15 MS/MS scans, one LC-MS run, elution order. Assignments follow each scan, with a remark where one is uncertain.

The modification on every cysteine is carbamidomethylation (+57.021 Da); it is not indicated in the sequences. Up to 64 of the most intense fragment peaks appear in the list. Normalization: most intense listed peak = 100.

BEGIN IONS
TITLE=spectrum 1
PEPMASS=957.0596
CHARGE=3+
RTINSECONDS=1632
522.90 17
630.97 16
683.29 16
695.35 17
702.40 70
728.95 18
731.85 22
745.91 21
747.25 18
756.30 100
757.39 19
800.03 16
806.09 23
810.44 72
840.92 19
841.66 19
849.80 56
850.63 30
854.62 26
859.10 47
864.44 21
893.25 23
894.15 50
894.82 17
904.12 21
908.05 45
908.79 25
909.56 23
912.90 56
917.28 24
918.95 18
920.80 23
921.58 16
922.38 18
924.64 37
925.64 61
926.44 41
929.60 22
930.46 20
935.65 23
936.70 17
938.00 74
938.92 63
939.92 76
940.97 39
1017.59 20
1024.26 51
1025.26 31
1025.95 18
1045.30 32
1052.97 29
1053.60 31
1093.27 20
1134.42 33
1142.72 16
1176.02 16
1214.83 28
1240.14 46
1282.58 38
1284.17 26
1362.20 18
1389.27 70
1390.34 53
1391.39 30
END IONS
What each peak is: -
Best candidate: no reliable match
Measured neutral mass: 2868.157 Da

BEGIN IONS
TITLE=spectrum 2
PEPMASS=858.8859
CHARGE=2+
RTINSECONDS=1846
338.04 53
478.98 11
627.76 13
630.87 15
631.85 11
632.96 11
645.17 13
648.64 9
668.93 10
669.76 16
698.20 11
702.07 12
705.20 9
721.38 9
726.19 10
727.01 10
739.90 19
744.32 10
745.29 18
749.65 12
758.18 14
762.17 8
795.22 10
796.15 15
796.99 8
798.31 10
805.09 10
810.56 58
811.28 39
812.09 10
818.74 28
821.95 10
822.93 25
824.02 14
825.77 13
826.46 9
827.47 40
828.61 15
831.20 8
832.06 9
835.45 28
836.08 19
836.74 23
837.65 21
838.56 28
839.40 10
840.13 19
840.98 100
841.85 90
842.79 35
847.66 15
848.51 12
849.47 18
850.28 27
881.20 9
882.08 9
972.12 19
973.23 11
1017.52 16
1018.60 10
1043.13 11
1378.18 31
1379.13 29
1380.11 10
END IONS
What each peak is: y(2) 338.04, b(13) 1378.18, b(13) iso1 1379.13, y(8) 972.12, precursor-H2O^2 849.47, y(13)^2 758.18, a(6) 645.17, y(9) 1043.13, y(6) 698.20, y(8) iso1 973.23, b(7)-H2O 726.19, b(7) 744.32, b(8) 881.20
Best candidate: SIEEDVAHHTSGDYR selected as M+1 (0.98)
PTMs: none
Chemical formula: C71H106N22O28
Measured neutral mass: 1715.757 Da (M+1 peak)
Order not fixed by the main ion series: S1-I2, E3-V6, T10-D13, Y14-R15

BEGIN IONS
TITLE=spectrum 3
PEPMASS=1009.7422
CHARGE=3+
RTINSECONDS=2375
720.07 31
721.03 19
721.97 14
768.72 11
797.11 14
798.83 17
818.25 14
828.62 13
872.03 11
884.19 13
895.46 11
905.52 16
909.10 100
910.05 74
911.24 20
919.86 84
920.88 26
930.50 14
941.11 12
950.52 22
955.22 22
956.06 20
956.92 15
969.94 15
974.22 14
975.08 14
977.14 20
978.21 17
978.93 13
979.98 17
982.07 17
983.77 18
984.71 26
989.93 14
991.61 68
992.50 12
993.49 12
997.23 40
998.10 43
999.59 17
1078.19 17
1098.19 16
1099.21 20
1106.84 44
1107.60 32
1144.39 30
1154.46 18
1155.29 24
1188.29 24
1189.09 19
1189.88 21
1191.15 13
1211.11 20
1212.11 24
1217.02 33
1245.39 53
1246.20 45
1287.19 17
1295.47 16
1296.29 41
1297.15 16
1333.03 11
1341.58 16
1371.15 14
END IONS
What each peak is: y(18)^2 919.86, y(25)^2 1245.39, y(22)^2 1106.84, y(26)^2 1296.29, y(10) 997.23, y(24)^2 1217.02, y(7) 720.07, y(23)^2 1188.29, y(7) iso1 721.03, b(23)^2 1154.46, y(21)^2 1078.19, y(11) 1098.19, b(27)^2 1341.58, b(8)-H2O 797.11
Best candidate: YGSETGGYGSTEPGQYGSETGGYGSTEGNR, carrying a sodium ion in place of a proton (+21.982 Da) at an undetermined site (0.40)
Measured neutral mass: 3026.205 Da

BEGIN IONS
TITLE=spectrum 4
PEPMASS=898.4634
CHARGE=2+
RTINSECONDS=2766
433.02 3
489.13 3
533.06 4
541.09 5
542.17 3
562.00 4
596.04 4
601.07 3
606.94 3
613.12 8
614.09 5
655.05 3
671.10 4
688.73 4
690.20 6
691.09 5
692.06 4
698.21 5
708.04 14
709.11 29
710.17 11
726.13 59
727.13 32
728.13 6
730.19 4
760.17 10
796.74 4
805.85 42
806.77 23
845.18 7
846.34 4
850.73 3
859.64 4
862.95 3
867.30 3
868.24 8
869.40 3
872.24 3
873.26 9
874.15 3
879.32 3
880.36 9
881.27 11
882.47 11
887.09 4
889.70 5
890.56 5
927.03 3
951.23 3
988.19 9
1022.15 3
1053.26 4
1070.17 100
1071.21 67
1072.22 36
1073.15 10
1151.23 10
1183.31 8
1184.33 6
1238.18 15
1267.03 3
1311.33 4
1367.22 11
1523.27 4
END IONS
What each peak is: y(9) 1070.17, y(9) iso1 1071.21, b(8) 726.13, y(15)^2 805.85, b(8) iso1 727.13, b(8)-NH3 709.11, b(8)-H2O 708.04, b(8)-NH3 iso1 710.17, b(7) 613.12, y(7) 845.18, b(7)-NH3 596.04, y(7) iso1 846.34, y(6) 730.19, y(9)-NH3 1053.26, b(10) 951.23, y(5) 601.07
Best candidate: ANPTTGAIPQN[+0.9840]ELNNLK (0.55); else ANPTTGAIPQNELNN[+0.9840]LK (0.20); else ANPTTGAIPQNELN[+0.9840]NLK (0.20)
Measured neutral mass: 1794.912 Da

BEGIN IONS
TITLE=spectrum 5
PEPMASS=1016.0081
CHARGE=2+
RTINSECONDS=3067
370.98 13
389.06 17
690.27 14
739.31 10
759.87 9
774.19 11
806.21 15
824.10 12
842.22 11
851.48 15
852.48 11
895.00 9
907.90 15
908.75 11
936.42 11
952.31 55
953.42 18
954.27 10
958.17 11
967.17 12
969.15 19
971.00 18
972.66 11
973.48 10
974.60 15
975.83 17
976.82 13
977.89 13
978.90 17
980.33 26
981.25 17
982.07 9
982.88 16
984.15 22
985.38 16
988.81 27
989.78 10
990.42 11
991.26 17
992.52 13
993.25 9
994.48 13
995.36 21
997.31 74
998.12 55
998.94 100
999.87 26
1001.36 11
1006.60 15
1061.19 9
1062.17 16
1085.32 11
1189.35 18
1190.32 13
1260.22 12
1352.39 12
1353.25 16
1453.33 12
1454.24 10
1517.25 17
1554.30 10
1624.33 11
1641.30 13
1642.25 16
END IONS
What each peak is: b(8)-NH3 952.31, b(8) 969.15, y(10) 1189.35, b(8)-NH3 iso1 953.42, y(3) 389.06, precursor-H2O^2 1006.60, y(14)^2 851.48, y(15)^2 907.90, y(6) 690.27, y(3)-H2O 370.98, y(10) iso1 1190.32, b(7)-NH3 824.10, y(11) 1352.39, y(12) 1453.33, y(12) iso1 1454.24, y(9) 1061.19
Best candidate: SQIFTTYQDQQTTVEIK selected as M+1 (0.80); else SQ[+0.9840]IFTTYQDQQTTVEIK (0.15)
Measured neutral mass: 2030.002 Da (M+1 peak)

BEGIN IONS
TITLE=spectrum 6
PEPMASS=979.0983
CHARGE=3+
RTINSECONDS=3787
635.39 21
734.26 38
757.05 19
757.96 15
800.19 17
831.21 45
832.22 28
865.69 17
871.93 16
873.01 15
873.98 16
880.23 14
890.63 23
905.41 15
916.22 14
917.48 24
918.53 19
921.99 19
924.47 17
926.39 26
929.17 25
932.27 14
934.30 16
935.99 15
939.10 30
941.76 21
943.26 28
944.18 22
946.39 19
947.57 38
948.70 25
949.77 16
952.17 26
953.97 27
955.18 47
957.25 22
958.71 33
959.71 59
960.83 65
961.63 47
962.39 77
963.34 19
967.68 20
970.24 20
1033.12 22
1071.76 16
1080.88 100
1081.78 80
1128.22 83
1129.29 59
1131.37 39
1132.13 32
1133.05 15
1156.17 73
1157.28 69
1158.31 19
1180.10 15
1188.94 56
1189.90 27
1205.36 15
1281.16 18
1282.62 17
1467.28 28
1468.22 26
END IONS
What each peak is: y(20)^2 1080.88, y(22)^2 1188.94, y(15)^2 831.21, y(21)^2 or a(11) 1131.37, y(17)^2 917.48, b(16)^2 865.69, b(17)^2 934.30, y(9) 905.41
Best candidate: EGEGWDTPDN[+0.9840]GDEVEVHYTGTLLDGTK (0.80)
Measured neutral mass: 2934.273 Da

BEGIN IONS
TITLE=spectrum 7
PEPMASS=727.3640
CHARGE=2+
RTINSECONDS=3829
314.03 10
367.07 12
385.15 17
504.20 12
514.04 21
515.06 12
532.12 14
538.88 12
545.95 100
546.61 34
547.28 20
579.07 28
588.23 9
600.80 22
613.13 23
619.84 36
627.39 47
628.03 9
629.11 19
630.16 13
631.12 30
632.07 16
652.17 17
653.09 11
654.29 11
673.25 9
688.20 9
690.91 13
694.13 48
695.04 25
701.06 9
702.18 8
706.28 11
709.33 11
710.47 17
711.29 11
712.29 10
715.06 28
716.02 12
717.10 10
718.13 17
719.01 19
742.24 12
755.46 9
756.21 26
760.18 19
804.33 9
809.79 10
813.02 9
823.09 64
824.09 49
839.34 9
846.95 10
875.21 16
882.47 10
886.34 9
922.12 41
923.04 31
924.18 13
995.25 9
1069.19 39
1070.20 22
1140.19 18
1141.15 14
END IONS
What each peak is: y(7) 823.09, y(6) 694.13, y(11)^2 627.39, y(8) 922.12, y(9) 1069.19, y(8) iso1 923.04, b(6) 631.12, y(5) 579.07, y(6) iso1 695.04, b(6)-H2O 613.13, y(9) iso1 1070.20, b(5)-H2O 514.04, b(7) 760.18, y(10) 1140.19, b(4) 385.15, precursor-H2O^2 718.13, b(8) 875.21, b(6) iso1 632.07, b(5) 532.12, y(10) iso1 1141.15, b(7)-H2O 742.24, y(3) or b(4)-H2O 367.07, b(3) 314.03
Best candidate: TVIAFVEDPDGYK (0.90)
PTMs: none
Chemical formula: C67H100N14O22
Precursor error: -0.1 ppm
Measured neutral mass: 1452.713 Da
Order not fixed by the main ion series: T1-V2, P9-K13

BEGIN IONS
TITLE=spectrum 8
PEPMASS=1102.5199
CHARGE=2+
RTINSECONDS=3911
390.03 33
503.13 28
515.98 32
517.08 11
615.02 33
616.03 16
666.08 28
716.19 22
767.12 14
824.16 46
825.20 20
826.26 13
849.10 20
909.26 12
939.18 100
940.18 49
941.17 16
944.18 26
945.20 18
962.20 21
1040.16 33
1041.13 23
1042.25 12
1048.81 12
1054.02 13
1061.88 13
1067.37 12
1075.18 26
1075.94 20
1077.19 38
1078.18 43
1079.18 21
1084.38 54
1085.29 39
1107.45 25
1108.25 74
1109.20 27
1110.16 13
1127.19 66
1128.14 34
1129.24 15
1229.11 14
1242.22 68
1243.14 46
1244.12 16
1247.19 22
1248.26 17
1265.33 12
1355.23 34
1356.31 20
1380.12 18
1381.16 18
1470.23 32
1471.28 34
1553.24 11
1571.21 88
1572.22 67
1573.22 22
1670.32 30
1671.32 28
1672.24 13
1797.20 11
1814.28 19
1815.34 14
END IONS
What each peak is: y(8) 939.18, y(11) 1242.22, y(10) 1127.19, y(8) iso1 940.18, y(11) iso1 1243.14, y(7) 824.16, b(10) 1077.19, y(12) 1355.23, y(13) iso1 1471.28, y(10) iso1 1128.14, y(3) 390.03, b(6)-H2O 615.02, y(9) 1040.16, b(5)-H2O 515.98, y(13) 1470.23, y(5) 666.08, y(4) 503.13, b(9)-H2O 944.18, y(9) iso1 1041.13, b(7)-H2O 716.19, b(12)-H2O 1247.19, b(9) 962.20, b(8) 849.10, y(7) iso1 825.20, y(12) iso1 1356.31, b(9)-H2O iso1 945.20, b(12)-H2O iso1 1248.26, b(6)-H2O iso1 616.03, y(6) 767.12, b(12) 1265.33, y(16)^2 909.26, b(5)-H2O iso1 517.08
Best candidate: EGSLFVTDLDSTN[+0.9840]GTYINEK (0.95)
PTMs: deamidation on N13
Chemical formula: C95H146N22O38
Precursor error: +3.8 ppm
Measured neutral mass: 2203.025 Da
Order not fixed by the main ion series: E1-L4, F5-T7, N18-K20

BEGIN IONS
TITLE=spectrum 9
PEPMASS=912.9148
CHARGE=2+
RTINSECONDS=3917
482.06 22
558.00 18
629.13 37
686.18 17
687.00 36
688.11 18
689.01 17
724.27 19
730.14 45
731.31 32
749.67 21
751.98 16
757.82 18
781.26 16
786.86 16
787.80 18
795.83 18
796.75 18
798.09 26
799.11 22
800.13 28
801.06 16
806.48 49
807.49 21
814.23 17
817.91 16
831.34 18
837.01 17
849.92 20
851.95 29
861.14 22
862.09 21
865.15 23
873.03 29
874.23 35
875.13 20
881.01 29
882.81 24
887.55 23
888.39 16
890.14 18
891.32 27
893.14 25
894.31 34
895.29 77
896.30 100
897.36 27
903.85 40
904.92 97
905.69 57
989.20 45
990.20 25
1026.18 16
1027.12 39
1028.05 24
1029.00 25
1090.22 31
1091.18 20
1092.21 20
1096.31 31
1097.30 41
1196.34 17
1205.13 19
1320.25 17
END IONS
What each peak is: y(8) 989.20, y(6) 730.14, precursor-H2O^2 903.85, y(5) 629.13, y(9) 1090.22, y(8) iso1 990.20, y(7) 861.14, y(4) 482.06, y(9) iso1 1091.18, y(14)^2 795.83, b(11) 1196.34
Best candidate: SFGTNDLTQMTFGYSR (0.70)
Measured neutral mass: 1823.815 Da

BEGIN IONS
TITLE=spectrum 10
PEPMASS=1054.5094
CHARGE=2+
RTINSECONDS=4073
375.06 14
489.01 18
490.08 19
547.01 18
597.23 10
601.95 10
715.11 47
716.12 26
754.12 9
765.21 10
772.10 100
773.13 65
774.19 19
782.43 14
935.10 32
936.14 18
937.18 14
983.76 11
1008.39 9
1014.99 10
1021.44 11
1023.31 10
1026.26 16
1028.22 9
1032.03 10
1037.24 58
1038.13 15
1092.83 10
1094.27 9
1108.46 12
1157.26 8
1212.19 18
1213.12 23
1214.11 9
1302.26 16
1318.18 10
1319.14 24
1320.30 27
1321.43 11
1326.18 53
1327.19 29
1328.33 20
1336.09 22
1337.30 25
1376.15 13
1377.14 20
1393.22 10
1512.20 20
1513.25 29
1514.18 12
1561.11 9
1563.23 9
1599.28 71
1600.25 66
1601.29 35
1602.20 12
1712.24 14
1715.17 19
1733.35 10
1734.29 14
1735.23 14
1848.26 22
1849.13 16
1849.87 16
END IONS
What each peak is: y(8) 772.10, y(14) 1599.28, y(14) iso1 1600.25, y(8) iso1 773.13, y(12) 1326.18, y(7) 715.11, y(9) 935.10, y(12) iso1 1327.19, y(7) iso1 716.12, y(13) 1512.20, y(4) 490.08, y(9) iso1 936.14, y(5) 547.01, y(11) 1212.19, y(3) 375.06, b(7)-NH3 765.21, b(12) 1393.22, b(16) 1733.35, b(11)-H2O 1318.18, a(7) or y(8)-H2O 754.12
Best candidate: GPLQISWNYNYGPAGN[+0.9840]DIK (0.95)
PTMs: deamidation on N16
Chemical formula: C96H138N24O30
Precursor error: +1.5 ppm
Measured neutral mass: 2107.004 Da
Order not fixed by the main ion series: G1-I5, Y9-N10, P13-A14, D17-K19

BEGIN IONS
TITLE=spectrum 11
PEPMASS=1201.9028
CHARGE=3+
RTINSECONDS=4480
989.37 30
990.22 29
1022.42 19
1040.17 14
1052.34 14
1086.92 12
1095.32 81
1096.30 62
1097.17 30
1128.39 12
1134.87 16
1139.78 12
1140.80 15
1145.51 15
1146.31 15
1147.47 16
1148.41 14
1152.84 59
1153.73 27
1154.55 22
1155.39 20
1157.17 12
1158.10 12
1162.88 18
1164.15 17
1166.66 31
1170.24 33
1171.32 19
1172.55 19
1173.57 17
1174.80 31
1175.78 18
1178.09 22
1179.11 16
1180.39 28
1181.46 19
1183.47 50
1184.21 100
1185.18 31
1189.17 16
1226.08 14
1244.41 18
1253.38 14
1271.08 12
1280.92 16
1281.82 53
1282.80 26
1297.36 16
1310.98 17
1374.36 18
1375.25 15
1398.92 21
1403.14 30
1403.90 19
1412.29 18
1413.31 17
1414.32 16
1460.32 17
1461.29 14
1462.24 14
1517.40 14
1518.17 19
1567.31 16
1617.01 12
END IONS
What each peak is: y(19)^2 1095.32, y(20)^2 1152.84, y(23)^2 1281.82, y(25)^2 1403.14, y(17)^2 989.37, y(22)^2 1253.38, y(27)^2 1517.40
Best candidate: TVAVVVLDGWGEADPDPYNCIHVADTPTM[+15.9949]DSLK selected as M+2 (0.50)
Measured neutral mass: 3602.687 Da (M+2 peak)

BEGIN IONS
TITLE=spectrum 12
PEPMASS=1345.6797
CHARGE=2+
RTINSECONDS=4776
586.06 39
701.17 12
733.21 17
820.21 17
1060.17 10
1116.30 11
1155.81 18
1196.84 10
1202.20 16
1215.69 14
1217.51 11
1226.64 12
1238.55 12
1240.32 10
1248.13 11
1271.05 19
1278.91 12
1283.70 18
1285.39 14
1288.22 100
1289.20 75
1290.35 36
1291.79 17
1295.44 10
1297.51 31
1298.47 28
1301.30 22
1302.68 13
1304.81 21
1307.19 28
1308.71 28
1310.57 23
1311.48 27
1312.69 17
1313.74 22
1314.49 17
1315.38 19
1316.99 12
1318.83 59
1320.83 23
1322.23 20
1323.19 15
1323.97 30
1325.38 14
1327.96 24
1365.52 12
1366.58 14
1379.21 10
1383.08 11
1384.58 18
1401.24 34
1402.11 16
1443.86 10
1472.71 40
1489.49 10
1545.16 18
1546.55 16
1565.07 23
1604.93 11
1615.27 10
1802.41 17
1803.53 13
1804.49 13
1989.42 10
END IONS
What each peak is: -
Best candidate: not identified
Measured neutral mass: 2689.345 Da

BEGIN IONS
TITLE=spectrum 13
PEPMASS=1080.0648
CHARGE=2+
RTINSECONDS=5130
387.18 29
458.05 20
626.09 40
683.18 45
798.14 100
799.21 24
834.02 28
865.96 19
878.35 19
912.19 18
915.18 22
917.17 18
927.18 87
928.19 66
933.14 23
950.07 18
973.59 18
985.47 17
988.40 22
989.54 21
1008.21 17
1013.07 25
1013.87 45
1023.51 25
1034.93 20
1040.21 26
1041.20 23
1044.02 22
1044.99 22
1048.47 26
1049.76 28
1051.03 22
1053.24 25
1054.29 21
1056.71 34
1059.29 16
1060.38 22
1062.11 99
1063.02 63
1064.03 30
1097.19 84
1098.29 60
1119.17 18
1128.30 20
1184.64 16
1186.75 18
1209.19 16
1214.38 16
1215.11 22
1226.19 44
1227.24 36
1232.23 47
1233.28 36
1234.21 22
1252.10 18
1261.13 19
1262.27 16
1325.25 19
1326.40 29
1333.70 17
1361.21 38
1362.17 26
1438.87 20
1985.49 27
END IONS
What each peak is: y(8) 798.14, b(9) 1062.11, y(9) 927.18, y(11) 1097.19, y(9) iso1 928.19, b(9) iso1 1063.02, y(11) iso1 1098.29, b(11) 1232.23, y(7) 683.18, y(12) 1226.19, y(6) 626.09, b(12) 1361.21, b(11) iso1 1233.28, y(12) iso1 1227.24, y(3) 387.18, b(7) 834.02, y(10) 1040.21, b(12) iso1 1362.17, y(19)^2 1023.51, y(8) iso1 799.21, b(8) 933.14, b(8)-H2O 915.18, y(4) 458.05, y(13) 1325.25, b(10) 1119.17, b(11)-H2O 1214.38
Best candidate: ITYVEDIVEGLEN[+0.9840]GPAALVR (0.99)
PTMs: deamidation on N13
Chemical formula: C96H155N23O33
Precursor error: -0.3 ppm
Measured neutral mass: 2158.115 Da
Order not fixed by the main ion series: T2-I7, P15-A16, L18-R20

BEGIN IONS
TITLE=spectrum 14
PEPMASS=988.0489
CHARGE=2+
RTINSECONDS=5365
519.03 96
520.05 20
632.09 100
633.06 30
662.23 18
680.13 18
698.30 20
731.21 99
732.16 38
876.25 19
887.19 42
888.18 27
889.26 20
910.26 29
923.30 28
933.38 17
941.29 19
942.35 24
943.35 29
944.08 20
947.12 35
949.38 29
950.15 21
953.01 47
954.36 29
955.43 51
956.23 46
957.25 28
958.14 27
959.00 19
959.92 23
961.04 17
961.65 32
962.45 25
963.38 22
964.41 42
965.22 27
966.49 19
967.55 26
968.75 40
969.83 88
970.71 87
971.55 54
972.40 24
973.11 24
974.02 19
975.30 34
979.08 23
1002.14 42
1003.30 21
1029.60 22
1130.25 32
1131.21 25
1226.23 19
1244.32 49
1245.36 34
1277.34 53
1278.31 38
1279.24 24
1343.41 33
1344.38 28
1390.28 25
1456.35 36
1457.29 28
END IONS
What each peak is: y(6) 632.09, y(7) 731.21, y(5) 519.03, y(12) 1277.34, b(12) 1244.32, y(9) 887.19, y(10) 1002.14, y(12) iso1 1278.31, y(7) iso1 732.16, b(12) iso1 1245.36, b(13) 1343.41, y(11) 1130.25, y(6) iso1 633.06, b(13) iso1 1344.38, y(9) iso1 888.18, y(13) 1390.28, y(11) iso1 1131.21, b(9) 973.11, precursor-H2O^2 979.08, y(10) iso1 1003.30, b(7) 698.30, y(5) iso1 520.05, b(9) iso1 974.02, b(7)-H2O 680.13
Best candidate: TTIVGLIFQDGVVLGADTR (0.80)
Measured neutral mass: 1974.083 Da

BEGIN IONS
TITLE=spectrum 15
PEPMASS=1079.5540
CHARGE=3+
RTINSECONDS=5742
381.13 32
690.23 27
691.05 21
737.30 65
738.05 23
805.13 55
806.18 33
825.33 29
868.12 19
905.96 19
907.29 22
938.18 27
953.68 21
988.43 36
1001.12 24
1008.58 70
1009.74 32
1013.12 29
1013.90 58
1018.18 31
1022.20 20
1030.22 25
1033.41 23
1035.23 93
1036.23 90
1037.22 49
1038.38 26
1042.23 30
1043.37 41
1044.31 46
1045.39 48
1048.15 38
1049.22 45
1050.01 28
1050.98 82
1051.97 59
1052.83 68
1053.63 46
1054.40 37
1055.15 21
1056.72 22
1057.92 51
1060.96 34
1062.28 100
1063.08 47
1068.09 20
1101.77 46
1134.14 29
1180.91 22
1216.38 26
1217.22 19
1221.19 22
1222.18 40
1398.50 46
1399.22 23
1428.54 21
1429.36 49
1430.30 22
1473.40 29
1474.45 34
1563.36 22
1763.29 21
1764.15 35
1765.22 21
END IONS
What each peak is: y(9) 1035.23, y(18)^2 1008.58, y(13)^2 737.30, y(7) 805.13, b(21)^2 1101.77, y(13) iso1 1474.45, y(7) iso1 806.18, y(3) 381.13, b(16)^2 825.33, y(13) 1473.40, y(10) 1134.14, y(6) 690.23, b(9) 938.18, b(23)^2 1216.38, b(12) 1221.19, b(27)^2 1428.54
Best candidate: FNYGQAGEALGLDLLSNPELVETDPVISFK (0.90)
PTMs: none
Chemical formula: C147H226N34O48
Precursor error: +3.5 ppm
Measured neutral mass: 3235.640 Da
Order not fixed by the main ion series: F1-A9, L10-L12, D13-S16, P18-L20, E22-T23, P25-I27, S28-K30

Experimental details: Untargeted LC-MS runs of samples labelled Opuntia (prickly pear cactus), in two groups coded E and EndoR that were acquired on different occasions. Protease used: trypsin. Precursors were fragmented using CID. Expect fragment mass errors of up to 0.5 m/z.